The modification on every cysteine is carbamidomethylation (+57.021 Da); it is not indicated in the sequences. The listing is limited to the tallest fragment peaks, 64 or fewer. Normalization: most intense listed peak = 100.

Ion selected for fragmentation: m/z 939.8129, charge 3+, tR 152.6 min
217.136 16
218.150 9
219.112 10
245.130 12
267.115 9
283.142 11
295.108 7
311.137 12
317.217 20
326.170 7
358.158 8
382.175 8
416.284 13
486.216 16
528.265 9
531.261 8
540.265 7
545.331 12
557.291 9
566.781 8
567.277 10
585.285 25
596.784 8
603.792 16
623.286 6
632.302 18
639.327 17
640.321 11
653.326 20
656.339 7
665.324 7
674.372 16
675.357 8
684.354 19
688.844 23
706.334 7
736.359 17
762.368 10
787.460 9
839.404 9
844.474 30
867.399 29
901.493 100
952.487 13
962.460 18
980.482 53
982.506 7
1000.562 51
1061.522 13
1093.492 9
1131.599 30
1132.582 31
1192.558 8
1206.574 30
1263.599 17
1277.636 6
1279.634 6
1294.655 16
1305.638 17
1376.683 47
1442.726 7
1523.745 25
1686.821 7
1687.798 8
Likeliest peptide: IMAGELDHLPEVAFYMVGGIEEVVAK, firm
Calculated mass: 2816.4129 Da
Precursor mass error: +1.4 ppm
Matched intensity: 72%
Cleavages seen: 17 of 25
Precursor neutral mass: 2816.417 Da
Order not fixed by the main ion series: I1-M2, A3-H8, P10-E11, A25-K26
Marked peaks:
217.136 16 a2
218.150 9 y2
219.112 10 int. AF
245.130 12 b2
267.115 9 int. YM-CO
283.142 11 int. FY-CO
295.108 7 int. YM
311.137 12 int. FY
317.217 20 y3
326.170 7 int. PEV
358.158 8 int. ELD
382.175 8 int. AFY
416.284 13 y4
486.216 16 ?
528.265 9 ?
531.261 8 ?
540.265 7 ?
545.331 12 y5
557.291 9 ?
566.781 8 ?
567.277 10 ?
585.285 25 ?
596.784 8 ?
603.792 16 b11(2+)
623.286 6 ?
632.302 18 ?
639.327 17 y12-NH3(2+)
640.321 11 ?
653.326 20 b12(2+)
656.339 7 ?
665.324 7 ?
674.372 16 y6
675.357 8 ?
684.354 19 ?
688.844 23 b13(2+)
706.334 7 ?
736.359 17 ?
762.368 10 b14(2+)
787.460 9 y7
839.404 9 a8
844.474 30 y8
867.399 29 b8
901.493 100 y9
952.487 13 a9
962.460 18 b9-H2O
980.482 53 b9
982.506 7 ?
1000.562 51 y10
1061.522 13 ?
1093.492 9 ?
1131.599 30 y11
1132.582 31 ?
1192.558 8 b22-H2O(2+)
1206.574 30 b11
1263.599 17 ?
1277.636 6 y12-NH3
1279.634 6 ?
1294.655 16 y12
1305.638 17 b12
1376.683 47 b13
1442.726 7 ?
1523.745 25 b14
1686.821 7 b15
1687.798 8 ?

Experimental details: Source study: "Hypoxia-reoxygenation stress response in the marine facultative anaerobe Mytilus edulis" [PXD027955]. Taxon: Mytilus edulis. Recorded for this sample: material: digestive gland mitochondria; extract: phosphoprotein enrichment; treatment: hypoxia-reoxygenation (10 min anoxia, 15 min reoxygenation). Digestion of the proteins employed trypsin. Which instrument? Q Exactive.